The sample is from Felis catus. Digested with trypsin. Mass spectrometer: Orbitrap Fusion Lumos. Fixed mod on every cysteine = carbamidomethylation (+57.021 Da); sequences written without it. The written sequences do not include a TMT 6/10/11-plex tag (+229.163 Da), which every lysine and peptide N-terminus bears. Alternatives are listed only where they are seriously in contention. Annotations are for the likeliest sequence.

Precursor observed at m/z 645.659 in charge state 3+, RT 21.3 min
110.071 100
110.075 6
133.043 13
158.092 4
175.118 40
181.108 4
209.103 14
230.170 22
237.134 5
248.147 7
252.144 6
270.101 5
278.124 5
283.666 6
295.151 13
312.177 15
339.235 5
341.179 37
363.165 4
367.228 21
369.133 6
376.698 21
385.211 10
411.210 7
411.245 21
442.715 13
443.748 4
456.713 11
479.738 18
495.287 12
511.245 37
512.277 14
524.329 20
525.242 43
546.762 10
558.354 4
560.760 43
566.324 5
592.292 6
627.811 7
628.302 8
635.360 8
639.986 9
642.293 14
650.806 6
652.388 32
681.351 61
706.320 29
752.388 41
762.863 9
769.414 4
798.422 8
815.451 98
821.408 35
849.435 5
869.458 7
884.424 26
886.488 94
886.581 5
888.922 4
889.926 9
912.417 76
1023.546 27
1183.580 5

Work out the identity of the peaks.
imm(H) at 110.071 | y6 at 815.451 | y7 at 886.488 | b6 at 912.417 | b4 at 681.351 | b8++ at 560.760 | b7++ at 525.242 | b5 at 752.388 | y1 at 175.118 | b4++ at 341.179 | y5 at 652.388 | b10++ at 706.320 | y8 at 1023.546 | a6 at 884.424 | intact tag at 230.170 | b5++ at 376.698 | y3 at 411.245 | b1 at 367.228 | y4 at 524.329 | y2 at 312.177 | b9++ at 642.293 | internal-HA at 209.103 | y8++ at 512.277 | imm(C(cam)) at 133.043 | y2-NH3 at 295.151 | b2 at 495.287 | b6++ at 456.713 | b11++ at 762.863 | p-NH3+++ at 639.986 | y6-NH3 at 798.422 | y5-NH3 at 635.360 | y10++ at 627.811 | y7-NH3 at 869.458 | b2++ at 248.147 | internal-ACH at 369.133 | b3++ at 283.666 | y9++ at 592.292 | b3 at 566.324 | y9 at 1183.580 | a1 at 339.235 | internal-VH at 237.134 | y1-NH3 at 158.092 | internal-HA-CO at 181.108 | internal-AYQ at 363.165 | y7++ at 443.748

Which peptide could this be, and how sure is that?
- HQADACHAYQIVHR (0.99)

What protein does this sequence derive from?
Legumain (LGMN, A0ABI7XKC3), residues 45 to 58.

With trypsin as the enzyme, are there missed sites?
There are none.